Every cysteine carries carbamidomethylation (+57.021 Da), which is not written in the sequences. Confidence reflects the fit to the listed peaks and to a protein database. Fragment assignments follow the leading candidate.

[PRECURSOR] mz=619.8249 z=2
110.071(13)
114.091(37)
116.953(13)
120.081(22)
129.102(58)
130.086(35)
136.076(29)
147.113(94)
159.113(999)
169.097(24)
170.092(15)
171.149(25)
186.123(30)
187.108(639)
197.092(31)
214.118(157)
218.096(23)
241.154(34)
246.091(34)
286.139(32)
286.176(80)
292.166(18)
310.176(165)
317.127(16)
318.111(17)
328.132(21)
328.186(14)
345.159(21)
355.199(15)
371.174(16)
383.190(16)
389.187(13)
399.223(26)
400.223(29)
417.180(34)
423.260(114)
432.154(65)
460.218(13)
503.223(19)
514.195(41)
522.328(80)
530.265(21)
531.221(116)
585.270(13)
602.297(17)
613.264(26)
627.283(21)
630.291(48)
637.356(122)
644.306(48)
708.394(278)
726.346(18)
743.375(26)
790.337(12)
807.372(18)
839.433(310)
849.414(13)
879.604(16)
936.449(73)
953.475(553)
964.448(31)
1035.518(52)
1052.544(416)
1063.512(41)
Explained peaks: 129.102: y1-H2O, 130.086: y1-NH3, 136.076: Y immonium, 147.113: y1, 159.113: a2, 169.097: b2-H2O, 186.123: internal-VN-CO, 187.108: b2, 214.118: internal-VN, 218.096: internal-NM-CO, 246.091: internal-NM, 286.139: internal-ADV, 286.176: b3, 292.166: y2-H2O, 310.176: y2, 317.127: internal-NMA, 318.111: internal-MAD, 328.186: internal-DVI, 345.159: internal-VNM, 383.190: b4-NH3, 399.223: internal-ADVI, 400.223: b4, 417.180: internal-MADV, 423.260: y3, 432.154: internal-NMAD, 522.328: y4, 585.270: b6-NH3, 602.297: b6, 637.356: y5, 708.394: y6, 839.433: y7, 936.449: y8-NH3, 953.475: y8, 1035.518: y9-NH3, 1052.544: y9
Proposed peptide: SVVNMADVIYK
Chance of being right: 0.99
Not ruled out: n/a
Elemental formula: C55H91N13O17S
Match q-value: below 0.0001
Protein: Disintegrin and metalloproteinase domain-containing protein 22 (Adam22, Q9R1V6)
Position in protein: 266-276
Species: Mus musculus
Order not shown by the fragments: S1-V2

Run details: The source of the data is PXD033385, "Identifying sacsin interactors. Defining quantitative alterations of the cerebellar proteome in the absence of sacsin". The study covers Homo sapiens and Mus musculus. The sample: strain: C57BL/6; material: cerebellum; genotype: wild type; extract: whole tissue lysate (8 M urea); method: Orbitrap Exploris 480. The proteins had been digested by trypsin. Fragmentation method: HCD.